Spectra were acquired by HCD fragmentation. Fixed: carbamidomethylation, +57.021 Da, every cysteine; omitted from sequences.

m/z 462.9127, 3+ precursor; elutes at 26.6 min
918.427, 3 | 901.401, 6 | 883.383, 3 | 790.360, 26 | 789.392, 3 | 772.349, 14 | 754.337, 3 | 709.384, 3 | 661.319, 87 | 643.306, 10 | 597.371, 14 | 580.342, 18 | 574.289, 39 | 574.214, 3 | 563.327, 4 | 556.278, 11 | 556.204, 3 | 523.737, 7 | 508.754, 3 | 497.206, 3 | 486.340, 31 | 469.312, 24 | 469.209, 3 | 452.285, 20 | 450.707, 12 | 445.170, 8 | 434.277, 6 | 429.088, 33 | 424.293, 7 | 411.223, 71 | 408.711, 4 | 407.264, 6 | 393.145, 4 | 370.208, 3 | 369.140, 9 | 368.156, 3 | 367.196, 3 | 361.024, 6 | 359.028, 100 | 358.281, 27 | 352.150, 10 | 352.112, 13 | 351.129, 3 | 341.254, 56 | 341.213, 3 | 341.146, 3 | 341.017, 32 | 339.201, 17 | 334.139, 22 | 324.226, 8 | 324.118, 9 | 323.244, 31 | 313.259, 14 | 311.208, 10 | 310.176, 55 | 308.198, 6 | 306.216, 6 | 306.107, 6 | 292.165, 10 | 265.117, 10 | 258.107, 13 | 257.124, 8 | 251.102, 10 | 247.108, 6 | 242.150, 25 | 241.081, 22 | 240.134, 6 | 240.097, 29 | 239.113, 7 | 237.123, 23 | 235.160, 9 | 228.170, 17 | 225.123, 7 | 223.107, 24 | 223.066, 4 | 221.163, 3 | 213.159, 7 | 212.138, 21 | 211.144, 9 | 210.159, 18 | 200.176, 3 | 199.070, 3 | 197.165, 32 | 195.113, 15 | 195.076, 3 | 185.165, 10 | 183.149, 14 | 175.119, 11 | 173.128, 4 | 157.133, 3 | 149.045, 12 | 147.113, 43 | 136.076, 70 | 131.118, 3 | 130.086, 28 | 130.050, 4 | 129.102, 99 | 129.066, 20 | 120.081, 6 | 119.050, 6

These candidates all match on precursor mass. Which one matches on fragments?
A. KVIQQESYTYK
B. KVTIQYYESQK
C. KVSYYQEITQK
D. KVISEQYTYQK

A, i.e. KVIQQESYTYK. The number of matched b and y ions is 13 for A, 2 for B, 2 for C and 4 for D.

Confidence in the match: very high
Fragment matches: {"y1-H2O": 129.10, "y1-NH3": 130.09, "imm Y": 136.08, "y1": 147.11, "int(VI-CO)": 185.17, "a2": 200.18, "b2-H2O": 210.16, "b2-NH3": 211.14, "int(VI)": 213.16, "int(SY-CO)": 223.11, "b2": 228.17, "b4++": 235.16, "int(YT-CO)": 237.12, "int(QE-H2O)": 240.10, "int(IQ)": 242.15, "int(YT-H2O)": 247.11, "int(SY)": 251.10, "int(QQ)": 257.12, "int(QE)": 258.11, "int(YT)": 265.12, "y2-H2O": 292.17, "y2": 310.18, "a3": 313.26, "b3-H2O": 323.24, "b3-NH3": 324.23, "int(SYT-H2O)": 334.14, "b3": 341.25, "int(SYT)": 352.15, "int(IQQ)": 370.21, "y3": 411.22, "y7-H2O++": 450.71, "b4-NH3": 452.29, "b4": 469.31, "y8++": 523.74, "y4-H2O": 556.28, "y4": 574.29, "b5-NH3": 580.34, "b5": 597.37, "y5-H2O": 643.31, "y5": 661.32, "b6-NH3": 709.38, "y6-H2O": 772.35, "y6": 790.36, "y7": 918.43}